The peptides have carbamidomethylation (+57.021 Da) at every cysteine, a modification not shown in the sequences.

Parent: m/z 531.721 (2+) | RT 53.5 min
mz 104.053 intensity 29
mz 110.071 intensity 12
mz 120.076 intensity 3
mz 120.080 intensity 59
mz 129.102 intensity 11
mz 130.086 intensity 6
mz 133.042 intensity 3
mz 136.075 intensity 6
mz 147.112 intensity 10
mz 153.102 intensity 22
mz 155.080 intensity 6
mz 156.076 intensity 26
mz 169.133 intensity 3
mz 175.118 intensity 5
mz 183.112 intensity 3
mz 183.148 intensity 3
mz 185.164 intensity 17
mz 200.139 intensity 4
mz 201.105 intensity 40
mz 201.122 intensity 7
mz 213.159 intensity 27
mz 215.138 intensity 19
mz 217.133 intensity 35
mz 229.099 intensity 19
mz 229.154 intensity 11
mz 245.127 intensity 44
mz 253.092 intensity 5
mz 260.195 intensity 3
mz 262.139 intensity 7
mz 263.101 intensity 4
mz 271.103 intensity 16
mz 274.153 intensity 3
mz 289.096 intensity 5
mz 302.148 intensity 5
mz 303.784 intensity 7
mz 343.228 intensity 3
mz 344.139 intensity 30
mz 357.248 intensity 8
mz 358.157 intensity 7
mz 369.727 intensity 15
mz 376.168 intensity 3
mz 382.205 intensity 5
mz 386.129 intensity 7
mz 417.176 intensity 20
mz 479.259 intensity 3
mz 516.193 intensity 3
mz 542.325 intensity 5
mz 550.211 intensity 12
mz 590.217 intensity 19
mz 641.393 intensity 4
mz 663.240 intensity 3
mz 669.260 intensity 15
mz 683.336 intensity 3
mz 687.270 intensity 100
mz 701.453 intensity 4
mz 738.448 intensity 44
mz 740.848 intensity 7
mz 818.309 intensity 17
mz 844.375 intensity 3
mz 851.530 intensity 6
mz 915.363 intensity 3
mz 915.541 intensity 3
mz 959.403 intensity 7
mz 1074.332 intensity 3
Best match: FPMPGFDDH - secure
Modified residues: none
Intensity explained: 62%
Bond coverage: 7 of 8
Termini: one end was not made by the enzyme
Residues whose order the peaks leave open: G5-F6
Labelled peaks:
mz 104.053 intensity 29 (M immonium)
mz 110.071 intensity 12 (H immonium)
mz 120.076 intensity 3 (?)
mz 120.080 intensity 59 (F immonium)
mz 129.102 intensity 11 (?)
mz 130.086 intensity 6 (?)
mz 133.042 intensity 3 (?)
mz 136.075 intensity 6 (?)
mz 147.112 intensity 10 (?)
mz 153.102 intensity 22 (?)
mz 155.080 intensity 6 (internal PG)
mz 156.076 intensity 26 (y1)
mz 169.133 intensity 3 (?)
mz 175.118 intensity 5 (?)
mz 183.112 intensity 3 (?)
mz 183.148 intensity 3 (?)
mz 185.164 intensity 17 (?)
mz 200.139 intensity 4 (?)
mz 201.105 intensity 40 (internal PM-CO)
mz 201.122 intensity 7 (?)
mz 213.159 intensity 27 (?)
mz 215.138 intensity 19 (?)
mz 217.133 intensity 35 (a2)
mz 229.099 intensity 19 (internal PM)
mz 229.154 intensity 11 (?)
mz 245.127 intensity 44 (b2)
mz 253.092 intensity 5 (y2-H2O)
mz 260.195 intensity 3 (?)
mz 262.139 intensity 7 (?)
mz 263.101 intensity 4 (internal FD)
mz 271.103 intensity 16 (y2)
mz 274.153 intensity 3 (?)
mz 289.096 intensity 5 (?)
mz 302.148 intensity 5 (internal PGF)
mz 303.784 intensity 7 (?)
mz 343.228 intensity 3 (?)
mz 344.139 intensity 30 (y6²⁺)
mz 357.248 intensity 8 (?)
mz 358.157 intensity 7 (b3-H2O)
mz 369.727 intensity 15 (?)
mz 376.168 intensity 3 (b3)
mz 382.205 intensity 5 (?)
mz 386.129 intensity 7 (y3)
mz 417.176 intensity 20 (internal PGFD)
mz 479.259 intensity 3 (?)
mz 516.193 intensity 3 (?)
mz 542.325 intensity 5 (?)
mz 550.211 intensity 12 (?)
mz 590.217 intensity 19 (y5)
mz 641.393 intensity 4 (?)
mz 663.240 intensity 3 (?)
mz 669.260 intensity 15 (y6-H2O)
mz 683.336 intensity 3 (?)
mz 687.270 intensity 100 (y6)
mz 701.453 intensity 4 (?)
mz 738.448 intensity 44 (?)
mz 740.848 intensity 7 (?)
mz 818.309 intensity 17 (y7)
mz 844.375 intensity 3 (?)
mz 851.530 intensity 6 (?)
mz 915.363 intensity 3 (y8)
mz 915.541 intensity 3 (?)
mz 959.403 intensity 7 (?)
mz 1074.332 intensity 3 (?)

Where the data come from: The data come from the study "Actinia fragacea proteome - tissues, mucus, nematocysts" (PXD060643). Sample organism: Actinia fragacea. Sample details: extract: SDT buffer protein extract, trypsin digest. Peptides were produced with trypsin as the protease. Acquisition: HCD on Q Exactive HF.